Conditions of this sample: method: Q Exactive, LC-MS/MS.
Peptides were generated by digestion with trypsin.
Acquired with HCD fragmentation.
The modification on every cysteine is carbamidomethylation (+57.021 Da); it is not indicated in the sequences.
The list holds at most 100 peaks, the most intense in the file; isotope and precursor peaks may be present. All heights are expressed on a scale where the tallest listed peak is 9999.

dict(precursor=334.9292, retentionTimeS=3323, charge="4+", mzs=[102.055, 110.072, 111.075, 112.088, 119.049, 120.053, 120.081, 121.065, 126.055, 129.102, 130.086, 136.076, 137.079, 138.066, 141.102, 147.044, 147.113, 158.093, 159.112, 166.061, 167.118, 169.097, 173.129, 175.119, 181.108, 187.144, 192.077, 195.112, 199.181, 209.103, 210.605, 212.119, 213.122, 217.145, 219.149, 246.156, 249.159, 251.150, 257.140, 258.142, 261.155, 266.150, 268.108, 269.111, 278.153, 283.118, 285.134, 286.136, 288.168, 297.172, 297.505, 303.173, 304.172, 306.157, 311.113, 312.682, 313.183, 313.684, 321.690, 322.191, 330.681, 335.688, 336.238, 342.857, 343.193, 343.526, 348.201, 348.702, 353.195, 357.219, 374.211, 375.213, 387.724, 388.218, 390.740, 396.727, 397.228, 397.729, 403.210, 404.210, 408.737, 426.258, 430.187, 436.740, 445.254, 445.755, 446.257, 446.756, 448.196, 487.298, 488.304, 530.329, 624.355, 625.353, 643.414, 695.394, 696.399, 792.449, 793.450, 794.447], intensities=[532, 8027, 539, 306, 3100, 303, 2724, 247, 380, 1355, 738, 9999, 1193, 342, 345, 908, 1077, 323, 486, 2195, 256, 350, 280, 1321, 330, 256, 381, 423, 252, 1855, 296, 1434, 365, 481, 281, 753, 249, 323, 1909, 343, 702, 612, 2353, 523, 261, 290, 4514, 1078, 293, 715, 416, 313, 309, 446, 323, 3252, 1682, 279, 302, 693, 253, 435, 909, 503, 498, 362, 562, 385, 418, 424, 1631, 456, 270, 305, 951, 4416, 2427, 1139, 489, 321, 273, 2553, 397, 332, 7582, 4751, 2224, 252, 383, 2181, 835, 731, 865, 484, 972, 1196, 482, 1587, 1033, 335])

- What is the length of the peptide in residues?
  A total of 11 residues.

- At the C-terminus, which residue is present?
  Arginine, symbol R.

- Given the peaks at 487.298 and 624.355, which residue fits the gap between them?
  The peaks are 137.057 apart, matching histidine (H) with residue mass 137.059.

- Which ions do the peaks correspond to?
  175.119 -> y(1), 246.156 -> y(2), 374.211 -> y(3), 487.298 -> y(4), 624.355 -> y(5), 312.682 -> y(5)++, 695.394 -> y(6), 348.201 -> y(6)++, 792.449 -> y(7), 396.727 -> y(7)++, 445.254 -> y(8)++, 297.172 -> y(8)+++, 342.857 -> y(9)+++, 448.196 -> b(3), 158.093 -> y(1)-NH3, 304.172 -> y(5)-NH3++, 388.218 -> y(7)-NH3++, 436.740 -> y(8)-NH3++, 430.187 -> b(3)-H2O, 141.102 -> int PA-CO, 167.118 -> int PP-CO, 169.097 -> int PA, 181.108 -> int AH-CO, 195.112 -> int PP, 209.103 -> int AH, 251.150 -> int HL, 257.140 -> int FH-CO, 266.150 -> int PPA, 285.134 -> int FH, 306.157 -> int PAH, 403.210 -> int HPPA, 110.072 -> imm. H, 112.088 -> imm. R-NH3, 120.081 -> imm. F, 136.076 -> imm. Y, 111.075 -> imm. H isotope, 137.079 -> imm. Y isotope, 258.142 -> int FH-CO isotope, 286.136 -> int FH isotope, 297.505 -> y(8)+++ isotope, 313.183 -> y(5)++ isotope, 313.684 -> y(5)++ 2nd isotope, 343.193 -> y(9)+++ isotope, 343.526 -> y(9)+++ 2nd isotope, 348.702 -> y(6)++ isotope, 375.213 -> y(3) isotope, 397.228 -> y(7)++ isotope, 397.729 -> y(7)++ 2nd isotope, 445.755 -> y(8)++ isotope, 446.257 -> y(8)++ 2nd isotope, 446.756 -> y(8)++ 3rd isotope, 488.304 -> y(4) isotope, 625.353 -> y(5) isotope, 696.399 -> y(6) isotope, 793.450 -> y(7) isotope, 794.447 -> y(7) 2nd isotope

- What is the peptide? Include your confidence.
  YFHPPAHLQAR [high, 99%]

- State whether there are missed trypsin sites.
  None.